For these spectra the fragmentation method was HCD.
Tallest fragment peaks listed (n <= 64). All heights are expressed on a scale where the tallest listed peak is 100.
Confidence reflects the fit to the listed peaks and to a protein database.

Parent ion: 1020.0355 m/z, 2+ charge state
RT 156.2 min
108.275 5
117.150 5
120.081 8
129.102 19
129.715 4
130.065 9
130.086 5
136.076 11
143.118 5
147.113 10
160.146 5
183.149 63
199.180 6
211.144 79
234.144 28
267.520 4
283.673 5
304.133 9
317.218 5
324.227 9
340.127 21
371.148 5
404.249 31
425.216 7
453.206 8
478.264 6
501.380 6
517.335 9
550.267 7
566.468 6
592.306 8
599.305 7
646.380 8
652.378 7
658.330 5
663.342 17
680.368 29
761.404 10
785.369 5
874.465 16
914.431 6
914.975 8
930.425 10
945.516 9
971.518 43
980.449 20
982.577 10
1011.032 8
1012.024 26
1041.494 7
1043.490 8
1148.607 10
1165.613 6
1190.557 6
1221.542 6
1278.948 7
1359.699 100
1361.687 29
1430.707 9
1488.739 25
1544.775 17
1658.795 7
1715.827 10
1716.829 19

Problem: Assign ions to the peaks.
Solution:
129.102	y1-H2O
130.086	y1-NH3
147.113	y1
183.149	a2
211.144	b2
234.144	y2
324.227	b3
404.249	y4
478.264	b5-NH3
517.335	y5
592.306	b7-NH3
599.305	internal PDTTAL
646.380	y6
652.378	a8
663.342	b8-NH3
680.368	b8
761.404	y7
914.975	y19++
945.516	y9
971.518	y20++
1011.032	prec-H2O++
1359.699	y13
1544.775	y16
1658.795	y17
1715.827	y18
1716.829	y18 iso1

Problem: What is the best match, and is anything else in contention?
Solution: PIIGNGGAPDTTALDELGLSK (almost certain)

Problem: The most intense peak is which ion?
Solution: m/z 1359.699 represents y13, namely the last 13 residues (PDTTALDELGLSK), charge 1+.